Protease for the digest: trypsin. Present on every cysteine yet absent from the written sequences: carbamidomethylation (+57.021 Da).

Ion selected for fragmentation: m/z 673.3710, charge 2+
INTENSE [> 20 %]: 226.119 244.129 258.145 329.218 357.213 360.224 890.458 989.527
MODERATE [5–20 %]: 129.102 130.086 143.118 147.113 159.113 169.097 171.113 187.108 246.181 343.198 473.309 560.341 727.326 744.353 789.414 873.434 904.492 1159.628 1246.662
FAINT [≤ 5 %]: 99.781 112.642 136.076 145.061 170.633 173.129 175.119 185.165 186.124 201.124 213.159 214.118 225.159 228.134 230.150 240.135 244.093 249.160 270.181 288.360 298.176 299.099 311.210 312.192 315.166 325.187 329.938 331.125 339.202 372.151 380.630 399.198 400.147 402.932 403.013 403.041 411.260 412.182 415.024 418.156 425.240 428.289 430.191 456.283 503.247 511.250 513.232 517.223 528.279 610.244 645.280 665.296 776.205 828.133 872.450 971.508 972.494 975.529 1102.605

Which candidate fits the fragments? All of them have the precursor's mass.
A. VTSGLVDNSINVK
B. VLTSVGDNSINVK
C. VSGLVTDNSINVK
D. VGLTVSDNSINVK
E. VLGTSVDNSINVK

C, that is, VSGLVTDNSINVK. b and y ions that find a matching peak: 9 for A, 9 for B, 16 for C, 10 for D and 11 for E.

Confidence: very high
Fragment annotation: y(1)-H2O = 129.10 | y(1)-NH3 = 130.09 | int. GL-CO = 143.12 | int. SG = 145.06 | y(1) = 147.11 | a(2) = 159.11 | b(2)-H2O = 169.10 | int. GL = 171.11 | int. VT-CO = 173.13 | int. LV-CO = 185.17 | int. NV-CO = 186.12 | b(2) = 187.11 | int. VT = 201.12 | int. LV = 213.16 | int. NV = 214.12 | b(3)-H2O = 226.12 | int. IN = 228.13 | int. SGL-H2O = 240.14 | b(3) = 244.13 | y(2) = 246.18 | int. SGL = 258.15 | int. GLV = 270.18 | int. NSI = 315.17 | a(4) = 329.22 | int. TDN = 331.13 | b(4)-H2O = 339.20 | y(3)-NH3 = 343.20 | b(4) = 357.21 | y(3) = 360.22 | int. TDNS = 418.16 | a(5) = 428.29 | int. VTDN = 430.19 | b(5) = 456.28 | y(4) = 473.31 | y(5) = 560.34 | y(7) = 789.41 | y(8)-H2O = 872.45 | b(9) = 873.43 | y(8) = 890.46 | y(9)-H2O = 971.51 | y(9)-NH3 = 972.49 | y(9) = 989.53 | y(10) = 1102.61 | y(11) = 1159.63 | y(12) = 1246.66
Another precursor seems to contribute: AGDQAPLSVTMTR (2+), giving y(1) = 175.12 | b(3) = 244.09 | b(4) = 372.15 | y(8) = 904.49 | y(9) = 975.53